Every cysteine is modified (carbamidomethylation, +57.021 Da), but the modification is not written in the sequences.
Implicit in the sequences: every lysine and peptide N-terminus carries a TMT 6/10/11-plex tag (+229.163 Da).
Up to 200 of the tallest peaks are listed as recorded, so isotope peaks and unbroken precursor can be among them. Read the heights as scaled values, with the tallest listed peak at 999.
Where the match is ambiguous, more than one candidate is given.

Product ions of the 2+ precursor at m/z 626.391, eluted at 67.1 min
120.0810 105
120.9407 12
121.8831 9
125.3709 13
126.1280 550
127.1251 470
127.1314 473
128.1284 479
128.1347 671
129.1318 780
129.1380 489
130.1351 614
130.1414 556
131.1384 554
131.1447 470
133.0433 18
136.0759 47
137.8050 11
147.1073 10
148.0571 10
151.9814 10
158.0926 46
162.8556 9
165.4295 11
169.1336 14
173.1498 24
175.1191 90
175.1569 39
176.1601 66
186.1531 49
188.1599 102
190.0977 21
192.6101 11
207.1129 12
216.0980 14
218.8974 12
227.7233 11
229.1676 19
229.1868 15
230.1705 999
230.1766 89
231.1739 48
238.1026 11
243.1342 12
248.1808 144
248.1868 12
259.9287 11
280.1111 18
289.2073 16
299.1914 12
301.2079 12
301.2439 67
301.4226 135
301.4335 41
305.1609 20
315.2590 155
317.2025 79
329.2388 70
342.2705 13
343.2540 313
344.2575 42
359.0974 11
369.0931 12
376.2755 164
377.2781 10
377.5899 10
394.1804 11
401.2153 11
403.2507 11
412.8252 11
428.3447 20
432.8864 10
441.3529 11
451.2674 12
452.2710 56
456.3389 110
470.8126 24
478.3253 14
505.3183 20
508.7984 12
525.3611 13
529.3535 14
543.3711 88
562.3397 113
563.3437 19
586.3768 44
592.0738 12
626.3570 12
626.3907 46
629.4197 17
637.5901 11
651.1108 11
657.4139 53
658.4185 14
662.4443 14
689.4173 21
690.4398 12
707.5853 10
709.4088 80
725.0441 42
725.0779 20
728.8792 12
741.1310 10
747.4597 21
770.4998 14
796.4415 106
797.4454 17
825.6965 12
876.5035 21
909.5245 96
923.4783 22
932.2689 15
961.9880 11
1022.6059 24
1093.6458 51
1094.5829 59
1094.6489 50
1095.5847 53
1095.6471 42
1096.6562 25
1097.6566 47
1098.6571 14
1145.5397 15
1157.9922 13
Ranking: {"LLSFGEK": "confident"}
Modifications: only the fixed ones | Formula: C53[13C]8H100N10[15N]2O15 | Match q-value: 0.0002 | Neutral mass: 1250.767 Da | Order not shown by the fragments: none
Peak labels:
imm F	120.0810
reporter ion	126.1280
reporter ion	127.1251
reporter ion	127.1314
reporter ion	128.1284
reporter ion	128.1347
reporter ion	129.1318
reporter ion	129.1380
reporter ion	130.1351
reporter ion	130.1414
reporter ion	131.1384
reporter ion	131.1447
tag ion	230.1705
tag ion isotope	231.1739
a1	315.2590
b1	343.2540
b1 isotope	344.2575
y1	376.2755
y1 isotope	377.2781
a2	428.3447
b2	456.3389
y2	505.3183
b3-H2O	525.3611
b3	543.3711
y3	562.3397
y3 isotope	563.3437
parent^2	626.3907
a4	662.4443
b4	690.4398
y4	709.4088
b5	747.4597
y5	796.4415
y5 isotope	797.4454
b6	876.5035
y6	909.5245

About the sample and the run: Taxonomy: Mus musculus. Sample conditions: run type: fraction series; material: hippocampus; time: 12 months of age; extract: RIPA-insoluble fraction (8 M urea, 2% SDS); tmt mix: wild type and N40K transgenic; fraction: 33. Peptides were produced with trypsin as the protease. MS/MS on Q Exactive HF, fragmentation by HCD.